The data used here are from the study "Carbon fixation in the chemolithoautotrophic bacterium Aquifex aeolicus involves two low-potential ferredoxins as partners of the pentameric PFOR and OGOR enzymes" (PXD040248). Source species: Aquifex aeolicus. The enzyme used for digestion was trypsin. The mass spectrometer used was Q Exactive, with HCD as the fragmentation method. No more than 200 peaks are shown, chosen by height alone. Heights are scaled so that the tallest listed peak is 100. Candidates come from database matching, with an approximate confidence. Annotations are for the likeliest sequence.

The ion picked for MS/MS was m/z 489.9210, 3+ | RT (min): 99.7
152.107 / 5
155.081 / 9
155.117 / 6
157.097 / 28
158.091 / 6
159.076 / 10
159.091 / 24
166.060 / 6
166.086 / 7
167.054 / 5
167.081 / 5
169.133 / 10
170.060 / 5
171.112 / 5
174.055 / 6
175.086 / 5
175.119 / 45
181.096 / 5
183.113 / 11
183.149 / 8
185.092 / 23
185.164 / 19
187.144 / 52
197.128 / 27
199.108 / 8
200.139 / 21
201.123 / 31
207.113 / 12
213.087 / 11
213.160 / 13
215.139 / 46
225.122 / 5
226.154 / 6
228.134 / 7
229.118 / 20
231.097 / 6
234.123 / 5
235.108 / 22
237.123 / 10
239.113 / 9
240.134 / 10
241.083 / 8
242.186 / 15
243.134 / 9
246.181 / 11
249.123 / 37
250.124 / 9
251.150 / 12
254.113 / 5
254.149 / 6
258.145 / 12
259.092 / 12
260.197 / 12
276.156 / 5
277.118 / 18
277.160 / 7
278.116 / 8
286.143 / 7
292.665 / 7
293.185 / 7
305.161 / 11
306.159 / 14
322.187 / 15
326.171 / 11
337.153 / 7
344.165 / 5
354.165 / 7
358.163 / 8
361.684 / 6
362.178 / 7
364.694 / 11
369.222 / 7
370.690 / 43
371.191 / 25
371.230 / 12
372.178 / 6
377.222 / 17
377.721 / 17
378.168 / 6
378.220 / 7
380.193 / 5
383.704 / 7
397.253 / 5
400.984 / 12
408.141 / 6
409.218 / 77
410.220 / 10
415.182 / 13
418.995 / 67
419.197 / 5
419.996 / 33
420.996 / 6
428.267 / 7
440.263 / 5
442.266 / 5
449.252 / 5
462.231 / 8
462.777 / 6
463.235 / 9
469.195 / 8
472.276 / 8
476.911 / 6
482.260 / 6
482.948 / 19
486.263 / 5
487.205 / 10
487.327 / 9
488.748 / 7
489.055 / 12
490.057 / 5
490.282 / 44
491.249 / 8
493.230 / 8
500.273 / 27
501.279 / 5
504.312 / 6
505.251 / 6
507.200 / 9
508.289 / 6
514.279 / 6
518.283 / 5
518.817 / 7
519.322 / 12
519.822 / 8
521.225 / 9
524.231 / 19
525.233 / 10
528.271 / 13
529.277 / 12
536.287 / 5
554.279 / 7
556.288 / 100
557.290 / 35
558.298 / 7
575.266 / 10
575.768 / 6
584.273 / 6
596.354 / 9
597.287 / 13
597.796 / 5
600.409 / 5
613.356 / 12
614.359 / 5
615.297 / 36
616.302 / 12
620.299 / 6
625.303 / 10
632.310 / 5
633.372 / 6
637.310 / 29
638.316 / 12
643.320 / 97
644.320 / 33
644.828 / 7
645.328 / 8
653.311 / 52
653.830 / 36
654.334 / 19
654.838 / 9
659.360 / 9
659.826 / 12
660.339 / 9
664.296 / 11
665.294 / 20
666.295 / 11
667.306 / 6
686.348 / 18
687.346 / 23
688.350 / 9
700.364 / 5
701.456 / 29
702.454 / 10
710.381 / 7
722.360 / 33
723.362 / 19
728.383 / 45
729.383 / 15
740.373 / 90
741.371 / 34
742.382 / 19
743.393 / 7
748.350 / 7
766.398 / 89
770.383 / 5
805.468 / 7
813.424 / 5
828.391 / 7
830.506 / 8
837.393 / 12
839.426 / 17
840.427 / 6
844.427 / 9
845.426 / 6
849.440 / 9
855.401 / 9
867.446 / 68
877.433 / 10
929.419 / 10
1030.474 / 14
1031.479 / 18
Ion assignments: y1-NH3 158.091 | y1 175.119 | b2 242.186 | y2-NH3 305.161 | y2 322.187 | IDP internal 326.171 | EEI-H2O internal 354.165 | EID internal 358.163 | y6-H2O²⁺ 361.684 | y6-NH3²⁺ 362.178 | b6²⁺ 364.694 | y6²⁺ 370.690 | y6²⁺ M+1 371.191 | b3 371.230 | EEI internal 372.178 | y3 409.218 | y3 M+1 410.220 | y7-H2O²⁺ 419.197 | a4 472.276 | b4-H2O 482.260 | EEID internal 487.205 | b4 500.273 | b4 M+1 501.279 | y4 556.288 | y4 M+1 557.290 | y4 M+2 558.298 | b5 613.356 | b5 M+1 614.359 | y5 643.320 | y5 M+1 644.320 | y5 M+2 645.328 | y6-H2O 722.360 | y6-H2O M+1 723.362 | b6 728.383 | b6 M+1 729.383 | y6 740.373 | y6 M+1 741.371 | y7-H2O 837.393 | y7 855.401
Sequences that fit:
1. IKEEIDPSFSFR: 0.99
Elemental formula: C67H102N16O21 | Monoisotopic mass: 1466.7405 Da | Share of listed intensity explained: 31% | Backbone bonds with an ion: 10 of 11 | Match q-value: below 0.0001 | Protein: succinate dehydrogenase (frdB1, O66828) | Protein's organism: Aquifex aeolicus | Measured neutral mass: 1466.741 Da | Order not fixed by the main ion series: I1-K2